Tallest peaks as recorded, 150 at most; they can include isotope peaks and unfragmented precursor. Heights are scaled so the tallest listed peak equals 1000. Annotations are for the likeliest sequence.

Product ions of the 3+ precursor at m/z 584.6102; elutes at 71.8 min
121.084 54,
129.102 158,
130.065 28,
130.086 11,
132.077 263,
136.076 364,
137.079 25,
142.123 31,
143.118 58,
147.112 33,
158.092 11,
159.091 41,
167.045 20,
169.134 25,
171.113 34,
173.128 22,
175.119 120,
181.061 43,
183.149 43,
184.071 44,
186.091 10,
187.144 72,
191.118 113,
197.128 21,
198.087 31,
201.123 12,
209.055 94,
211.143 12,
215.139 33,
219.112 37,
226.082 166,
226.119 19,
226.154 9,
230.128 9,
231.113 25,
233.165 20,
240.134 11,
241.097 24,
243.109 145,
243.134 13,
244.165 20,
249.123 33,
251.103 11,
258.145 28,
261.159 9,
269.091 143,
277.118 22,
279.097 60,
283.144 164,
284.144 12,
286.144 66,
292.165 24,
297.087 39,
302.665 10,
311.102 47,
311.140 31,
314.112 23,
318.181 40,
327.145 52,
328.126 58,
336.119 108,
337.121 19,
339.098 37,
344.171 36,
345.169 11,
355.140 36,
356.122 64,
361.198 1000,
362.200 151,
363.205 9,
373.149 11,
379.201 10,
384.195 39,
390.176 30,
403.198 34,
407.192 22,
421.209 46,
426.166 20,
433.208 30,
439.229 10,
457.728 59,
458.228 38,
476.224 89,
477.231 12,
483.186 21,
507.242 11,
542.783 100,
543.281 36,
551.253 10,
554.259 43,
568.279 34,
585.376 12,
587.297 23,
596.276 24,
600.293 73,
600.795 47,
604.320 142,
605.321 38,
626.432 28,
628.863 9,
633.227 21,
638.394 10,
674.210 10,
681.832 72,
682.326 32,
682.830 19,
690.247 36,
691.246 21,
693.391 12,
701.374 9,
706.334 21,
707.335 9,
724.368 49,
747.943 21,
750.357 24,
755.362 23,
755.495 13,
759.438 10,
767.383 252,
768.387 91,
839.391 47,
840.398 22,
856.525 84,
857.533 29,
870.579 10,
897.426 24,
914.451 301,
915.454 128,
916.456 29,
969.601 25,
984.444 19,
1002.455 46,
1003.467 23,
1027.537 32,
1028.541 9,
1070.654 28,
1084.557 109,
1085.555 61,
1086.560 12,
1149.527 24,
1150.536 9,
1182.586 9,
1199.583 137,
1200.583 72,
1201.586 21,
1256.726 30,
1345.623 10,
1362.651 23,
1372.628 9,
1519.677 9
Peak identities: imm Y (136.076) | imm Y M+1 (137.079) | internal GL-CO (143.118) | y1-NH3 (158.092) | imm W (159.091) | internal GL (171.113) | y1 (175.119) | b2-NH3 (226.082) | internal LF-CO (233.165) | b2 (243.109) | internal YD-CO (251.103) | internal LF (261.159) | internal YD (279.097) | internal FY-CO (283.144) | internal FY-CO M+1 (284.144) | internal YK (292.165) | y4++ (302.665) | internal FY (311.140) | internal GLF (318.181) | internal YDG (336.119) | internal YDG M+1 (337.121) | y2-NH3 (344.171) | y2 (361.198) | y2 M+1 (362.200) | y2 M+2 (363.205) | b3-NH3 (373.149) | y5++ (384.195) | b3 (390.176) | internal YKD (407.192) | internal FYD (426.166) | internal DGLF (433.208) | y6++ (457.728) | y6++ M+1 (458.228) | y3 (476.224) | y3 M+1 (477.231) | internal FYDG (483.186) | y8++ (542.783) | y8++ M+1 (543.281) | internal FYKD (554.259) | y4-NH3 (587.297) | y9++ (600.293) | y9++ M+1 (600.795) | y4 (604.320) | y4 M+1 (605.321) | y10++ (681.832) | y5-NH3 (750.357) | y11++ (755.362) | y5 (767.383) | y5 M+1 (768.387) | y6-NH3 (897.426) | y6 (914.451) | y6 M+1 (915.454) | y6 M+2 (916.456) | y7 (1027.537) | y7 M+1 (1028.541) | y8 (1084.557) | y8 M+1 (1085.555) | y8 M+2 (1086.560) | y9 (1199.583) | y9 M+1 (1200.583) | y9 M+2 (1201.586) | y10-NH3 (1345.623) | y10 (1362.651)
Hits:
1. NQFYDGLFYKDWR, probability 0.99
Share of listed intensity explained: 63%; Cleavages seen: 11 of 12; Protein match: Fibrinogen C-terminal domain-containing protein (DPMN_129873, A0A9D4H9W5); Organism: Dreissena polymorpha; Observed mass: 1750.809 Da; Residues the ladder does not order: N1-Q2
Apparently also in the isolation window: AFFEGETITEIRLPK/3 at m/z 584.32, with y1 (147.112) | b2 (219.112) | y2 (244.165) | y5 (626.432) | y7 (856.525) | y9 (1070.654) | y11 (1256.726)

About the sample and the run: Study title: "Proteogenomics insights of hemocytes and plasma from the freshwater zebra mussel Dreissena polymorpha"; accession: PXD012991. This sample is of Dreissena polymorpha origin. Cleavage enzyme: trypsin. The mass spectrometer was Q Exactive.